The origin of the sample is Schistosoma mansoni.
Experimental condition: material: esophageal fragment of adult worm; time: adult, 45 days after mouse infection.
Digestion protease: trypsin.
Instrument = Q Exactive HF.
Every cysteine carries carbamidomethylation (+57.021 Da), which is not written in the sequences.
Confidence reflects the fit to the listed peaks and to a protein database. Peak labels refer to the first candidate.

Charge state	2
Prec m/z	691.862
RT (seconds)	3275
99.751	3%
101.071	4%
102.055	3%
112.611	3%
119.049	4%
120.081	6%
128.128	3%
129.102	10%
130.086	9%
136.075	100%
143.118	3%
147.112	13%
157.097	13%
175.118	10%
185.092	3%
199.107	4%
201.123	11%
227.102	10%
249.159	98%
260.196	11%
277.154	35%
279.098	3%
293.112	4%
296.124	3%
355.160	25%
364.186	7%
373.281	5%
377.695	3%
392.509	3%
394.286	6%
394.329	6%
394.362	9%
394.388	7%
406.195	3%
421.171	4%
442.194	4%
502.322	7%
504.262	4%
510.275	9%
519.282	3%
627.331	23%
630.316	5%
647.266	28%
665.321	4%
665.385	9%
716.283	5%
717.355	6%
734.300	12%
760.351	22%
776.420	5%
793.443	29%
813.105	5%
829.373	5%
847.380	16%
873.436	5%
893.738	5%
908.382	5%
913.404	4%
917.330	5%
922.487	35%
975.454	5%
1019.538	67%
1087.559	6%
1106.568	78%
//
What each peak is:
147.112  y1
260.196  y2
373.281  y3
502.322  y4
665.385  y5
793.443  y6
922.487  y7
1019.538  y8
510.275  y8++
1106.568  y9
277.154  b2
364.186  b3
129.102  y1-H2O
130.086  y1-NH3
776.420  y6-NH3
249.159  a2
157.097  SP-CO internal
185.092  SP internal
199.107  PE-CO internal
201.123  LS internal
227.102  PE internal
293.112  YE internal
355.160  PEQ internal
406.195  YEI internal
421.171  EQY internal
442.194  SPEQ internal
519.282  YEIL internal
647.266  PEQYE internal
760.351  PEQYEI internal
101.071  imm Q
102.055  imm E
136.075  imm Y
Candidate: YLSPEQYEILK, confident, 99%
PTMs: none
Chemical formula: C65H99N13O20
Calculated mass: 1381.7129 Da
Share of listed intensity explained: 78%
Protein: Farnesyl pyrophosphate synthase (G4VEL6)
Location: 305-315
Protein's organism: Schistosoma mansoni
Order not fixed by the main ion series: Y1-L2